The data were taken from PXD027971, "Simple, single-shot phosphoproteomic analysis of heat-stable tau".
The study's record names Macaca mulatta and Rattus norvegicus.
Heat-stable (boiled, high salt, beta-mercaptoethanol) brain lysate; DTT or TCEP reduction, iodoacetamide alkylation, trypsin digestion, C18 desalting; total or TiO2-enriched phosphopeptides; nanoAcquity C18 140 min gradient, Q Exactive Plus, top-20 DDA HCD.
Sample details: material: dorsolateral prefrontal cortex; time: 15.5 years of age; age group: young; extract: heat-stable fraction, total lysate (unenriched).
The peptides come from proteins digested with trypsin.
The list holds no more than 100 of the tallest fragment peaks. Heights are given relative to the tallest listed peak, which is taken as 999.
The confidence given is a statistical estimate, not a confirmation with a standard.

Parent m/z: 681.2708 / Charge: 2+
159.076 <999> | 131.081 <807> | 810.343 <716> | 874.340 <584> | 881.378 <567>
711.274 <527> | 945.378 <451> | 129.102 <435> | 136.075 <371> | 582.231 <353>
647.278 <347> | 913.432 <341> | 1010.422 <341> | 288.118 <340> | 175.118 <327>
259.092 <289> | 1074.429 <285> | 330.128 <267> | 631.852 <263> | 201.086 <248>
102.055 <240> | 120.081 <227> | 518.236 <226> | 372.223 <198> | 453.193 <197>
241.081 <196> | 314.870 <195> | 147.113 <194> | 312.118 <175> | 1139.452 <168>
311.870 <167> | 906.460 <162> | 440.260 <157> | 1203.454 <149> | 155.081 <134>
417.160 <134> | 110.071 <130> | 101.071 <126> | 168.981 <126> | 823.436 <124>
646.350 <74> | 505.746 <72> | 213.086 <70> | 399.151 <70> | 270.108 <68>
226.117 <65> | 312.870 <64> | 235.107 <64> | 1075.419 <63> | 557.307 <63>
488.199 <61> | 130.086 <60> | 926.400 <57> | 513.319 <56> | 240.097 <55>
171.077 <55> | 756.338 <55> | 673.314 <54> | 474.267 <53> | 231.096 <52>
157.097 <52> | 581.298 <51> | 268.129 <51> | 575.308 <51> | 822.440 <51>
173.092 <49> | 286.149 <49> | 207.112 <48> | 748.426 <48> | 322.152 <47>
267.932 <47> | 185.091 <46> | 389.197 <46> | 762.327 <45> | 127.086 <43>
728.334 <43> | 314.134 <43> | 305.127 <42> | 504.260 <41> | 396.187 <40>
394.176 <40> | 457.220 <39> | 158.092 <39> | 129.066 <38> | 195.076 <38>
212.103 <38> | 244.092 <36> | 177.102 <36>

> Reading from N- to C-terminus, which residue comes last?
Arginine, i.e. R.

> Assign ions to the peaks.
175.118 [y(1) +R] | 322.152 [y(2) +M(ox)] | 453.193 [y(3) +M] | 582.231 [y(4) +E] | 711.274 [y(5) +E] | 874.340 [y(6) +Y] | 945.378 [y(7) +A] | 1074.429 [y(8) +E] | 1203.454 [y(9) +E] | 159.076 [b(2) +SA] | 288.118 [b(3) +E] | 417.160 [b(4) +E] | 488.199 [b(5) +A] | 158.092 [y(1)-NH3] | 305.127 [y(2)-NH3] | 389.197 [y(3)-CH4SO] | 518.236 [y(4)-CH4SO] | 647.278 [y(5)-CH4SO] | 810.343 [y(6)-CH4SO] | 881.378 [y(7)-CH4SO] | 1010.422 [y(8)-CH4SO] | 270.108 [b(3)-H2O] | 399.151 [b(4)-H2O] | 131.081 [a(2)] | 312.118 [internal AEE-H2O] | 330.128 [internal AEE] | 102.055 [imm(E)] | 136.075 [imm(Y)]

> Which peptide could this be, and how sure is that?
SAEEAYEEMM(ox)R
Estimated confidence: 0.98

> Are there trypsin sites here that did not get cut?
No missed sites.

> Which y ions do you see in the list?
y1, y2, y3, y4, y5, y6, y7, y8 and y9.

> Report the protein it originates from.
Zinc finger piccolo-type domain-containing protein (EGK_11633, G7MIM0, Macaca mulatta), residues 1197 to 1207 (not unique: other genes encoding it, 1).